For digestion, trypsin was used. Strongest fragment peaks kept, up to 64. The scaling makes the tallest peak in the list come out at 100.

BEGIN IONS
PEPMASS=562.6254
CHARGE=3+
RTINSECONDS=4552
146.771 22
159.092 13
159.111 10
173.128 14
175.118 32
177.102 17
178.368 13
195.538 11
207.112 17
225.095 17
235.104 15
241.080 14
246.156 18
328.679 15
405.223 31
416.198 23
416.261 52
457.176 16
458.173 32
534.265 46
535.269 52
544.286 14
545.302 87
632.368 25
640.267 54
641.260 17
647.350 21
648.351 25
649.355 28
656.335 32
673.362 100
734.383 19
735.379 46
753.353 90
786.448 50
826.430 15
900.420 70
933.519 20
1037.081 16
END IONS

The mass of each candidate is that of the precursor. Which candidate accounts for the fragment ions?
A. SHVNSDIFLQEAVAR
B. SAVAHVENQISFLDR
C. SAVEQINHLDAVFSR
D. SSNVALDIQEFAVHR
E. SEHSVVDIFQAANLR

SHVNSDIFLQEAVAR, option A.

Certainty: almost certain, 99%
Peak assignments:
ion	m/z
y1	175.118
b2	225.095
y2	246.156
y4	416.261
y5	545.302
b6	640.267
y6-NH3	656.335
y6	673.362
b7	753.353
y7	786.448
b8	900.420
y8	933.519